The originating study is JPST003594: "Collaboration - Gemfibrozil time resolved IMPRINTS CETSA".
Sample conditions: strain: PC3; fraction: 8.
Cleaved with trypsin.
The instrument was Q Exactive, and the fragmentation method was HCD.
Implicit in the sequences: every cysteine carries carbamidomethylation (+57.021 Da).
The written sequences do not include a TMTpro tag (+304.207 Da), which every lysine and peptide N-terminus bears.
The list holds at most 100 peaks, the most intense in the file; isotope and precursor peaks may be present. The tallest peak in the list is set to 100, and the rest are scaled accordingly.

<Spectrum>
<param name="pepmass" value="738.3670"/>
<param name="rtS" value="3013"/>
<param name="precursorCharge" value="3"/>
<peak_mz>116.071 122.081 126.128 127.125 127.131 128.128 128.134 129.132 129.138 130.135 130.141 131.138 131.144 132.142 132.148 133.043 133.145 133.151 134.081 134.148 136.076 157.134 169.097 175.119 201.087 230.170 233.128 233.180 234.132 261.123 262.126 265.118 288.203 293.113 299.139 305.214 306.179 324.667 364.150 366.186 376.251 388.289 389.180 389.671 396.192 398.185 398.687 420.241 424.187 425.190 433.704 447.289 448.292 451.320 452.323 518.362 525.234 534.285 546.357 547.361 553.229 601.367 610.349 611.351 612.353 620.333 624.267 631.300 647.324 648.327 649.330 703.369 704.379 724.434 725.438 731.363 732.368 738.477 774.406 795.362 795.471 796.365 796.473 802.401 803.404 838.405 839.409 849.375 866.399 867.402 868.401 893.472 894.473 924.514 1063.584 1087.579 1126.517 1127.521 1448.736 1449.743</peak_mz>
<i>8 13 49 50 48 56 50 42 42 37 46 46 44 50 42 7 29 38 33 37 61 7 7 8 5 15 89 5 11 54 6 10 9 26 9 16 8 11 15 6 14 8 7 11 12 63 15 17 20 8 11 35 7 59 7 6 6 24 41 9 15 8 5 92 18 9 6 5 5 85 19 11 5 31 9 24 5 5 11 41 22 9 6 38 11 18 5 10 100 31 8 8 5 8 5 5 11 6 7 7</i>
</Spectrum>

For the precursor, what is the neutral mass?
Computed: 2212.079 Da. Method: (m/z − 1.00728) × 3.

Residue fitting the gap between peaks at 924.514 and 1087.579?
Difference 163.065, in line with tyrosine (Y) (residue mass 163.063).

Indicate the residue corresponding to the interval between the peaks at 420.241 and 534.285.
gap=114.044; residue=asparagine (N); residue mass=114.043

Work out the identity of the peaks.
451.320 → y1+ +K
611.351 → y2+ +C
306.179 → y2++
724.434 → y3+ +L
795.471 → y4+ +A
924.514 → y5+ +E
1087.579 → y6+ +Y
420.241 → b1+ +D
534.285 → b2+ +N
648.327 → b3+ +N
795.362 → b4+ +M[+15.9949]
866.399 → b5+ +A
1126.517 → b7+ +PY
631.300 → b3-NH3+
731.363 → b4-CH4SO+
802.401 → b5-CH4SO+
849.375 → b5-NH3+
620.333 → a3+
838.405 → a5+
169.097 → int(AP)
201.087 → int(EA)
233.128 → int(PY-CO)
261.123 → int(PY)
265.118 → int(YE-CO)
293.113 → int(YE)
364.150 → int(YEA)
424.187 → int(PYY)
553.229 → int(PYYE)
624.267 → int(PYYEA)
133.043 → imm(C(cam))
136.076 → imm(Y)
305.214 → whole tag
126.128 → reporter ion
127.125 → reporter ion
127.131 → reporter ion
128.128 → reporter ion
128.134 → reporter ion
129.132 → reporter ion
129.138 → reporter ion
130.135 → reporter ion
130.141 → reporter ion
131.138 → reporter ion
131.144 → reporter ion
132.142 → reporter ion
132.148 → reporter ion
133.145 → reporter ion
133.151 → reporter ion
134.148 → reporter ion
234.132 → int(PY-CO) iso1
262.126 → int(PY) iso1
425.190 → int(PYY) iso1
452.323 → y1+ iso1
612.353 → y2+ iso1
649.330 → b3+ iso1
725.438 → y3+ iso1
732.368 → b4-CH4SO+ iso1
796.365 → b4+ iso1
796.473 → y4+ iso1
803.404 → b5-CH4SO+ iso1
839.409 → a5+ iso1
867.402 → b5+ iso1
868.401 → b5+ iso2
1127.521 → b7+ iso1

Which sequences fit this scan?
DNNM[+15.9949]APYYEALCK, near certain

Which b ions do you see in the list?
b1, b2, b3, b4, b5 and b7.